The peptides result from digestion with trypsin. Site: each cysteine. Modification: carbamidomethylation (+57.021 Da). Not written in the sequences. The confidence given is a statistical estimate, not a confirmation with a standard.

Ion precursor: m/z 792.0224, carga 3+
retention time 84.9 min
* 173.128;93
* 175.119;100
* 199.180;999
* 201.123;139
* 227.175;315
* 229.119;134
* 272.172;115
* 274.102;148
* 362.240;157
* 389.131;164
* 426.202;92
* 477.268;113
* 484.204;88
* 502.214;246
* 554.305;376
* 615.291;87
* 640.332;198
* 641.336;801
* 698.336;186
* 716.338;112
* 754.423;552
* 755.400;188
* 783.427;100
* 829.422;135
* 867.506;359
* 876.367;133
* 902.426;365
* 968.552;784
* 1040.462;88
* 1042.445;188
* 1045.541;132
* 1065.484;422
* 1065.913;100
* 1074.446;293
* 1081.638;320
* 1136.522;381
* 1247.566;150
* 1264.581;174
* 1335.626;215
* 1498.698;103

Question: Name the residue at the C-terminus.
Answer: Lysine [K].

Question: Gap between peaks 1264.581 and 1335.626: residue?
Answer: The residue matching the gap of 71.045 is alanine (A), residue mass 71.037.

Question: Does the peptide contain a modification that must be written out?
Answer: Yes, it carries oxidation on M8.

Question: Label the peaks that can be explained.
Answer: 362.240 -> y3 | 477.268 -> y4 | 640.332 -> y5 | 902.426 -> y7 | 1065.484 -> y8 | 1136.522 -> y9 | 1264.581 -> y10 | 1335.626 -> y11 | 1498.698 -> y12 | 1074.446 -> y18++ | 227.175 -> b2 | 876.367 -> b8 | 1247.566 -> y10-NH3 | 1042.445 -> y18-CH4SO++ | 199.180 -> a2

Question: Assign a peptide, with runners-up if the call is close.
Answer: IIGDNTDM[Oxidation]YAQAYFDYDSKK
Confidence: 99%

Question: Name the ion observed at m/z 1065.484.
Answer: The peak at m/z 1065.484 comes from y8, that is, the last 8 residues (YFDYDSKK), charge 1+.

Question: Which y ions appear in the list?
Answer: y3, y4, y5, y7, y8, y9, y10, y11, y12 and y18.